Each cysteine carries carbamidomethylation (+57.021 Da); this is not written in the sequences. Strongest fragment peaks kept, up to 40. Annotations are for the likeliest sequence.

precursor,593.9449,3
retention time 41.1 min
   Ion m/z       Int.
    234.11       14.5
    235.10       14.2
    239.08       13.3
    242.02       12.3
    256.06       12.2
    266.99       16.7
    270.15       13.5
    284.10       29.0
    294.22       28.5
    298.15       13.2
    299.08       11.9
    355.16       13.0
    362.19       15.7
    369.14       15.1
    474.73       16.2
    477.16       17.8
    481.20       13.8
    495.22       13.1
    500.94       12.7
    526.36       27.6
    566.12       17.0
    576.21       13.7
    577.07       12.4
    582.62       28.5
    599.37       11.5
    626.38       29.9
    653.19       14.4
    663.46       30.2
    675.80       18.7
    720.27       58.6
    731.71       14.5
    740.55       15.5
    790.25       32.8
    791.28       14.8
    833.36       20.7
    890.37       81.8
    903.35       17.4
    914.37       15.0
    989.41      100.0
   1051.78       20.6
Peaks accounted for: b3-NH3+ at 284.10; y2+ at 294.22; y8++ at 526.36; y10++ at 626.38; y5+ at 653.19; y11++ at 675.80; y12++ at 740.55; y14++ at 833.36; y7+ at 914.37
Top hit: NGEEVSLHNFTEEFK (99%)
Precursor error: +1.0 ppm; Taxon: Bacillus subtilis; Observed mass: 1778.813 Da; Residues whose order the peaks leave open: G2-E3, S6-L7, N9-F10, T11-E13, F14-K15

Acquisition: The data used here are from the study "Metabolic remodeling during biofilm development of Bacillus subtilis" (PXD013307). Derived from Bacillus subtilis subsp. subtilis NCIB 3610 = ATCC 6051 = DSM 10. Conditions of this sample: strain: NCIB 3610; material: pellicle biofilm cells; time: 28 h. For digestion, trypsin was used. Fragmentation = HCD. MS2 resolution: low (0.5 m/z tolerance).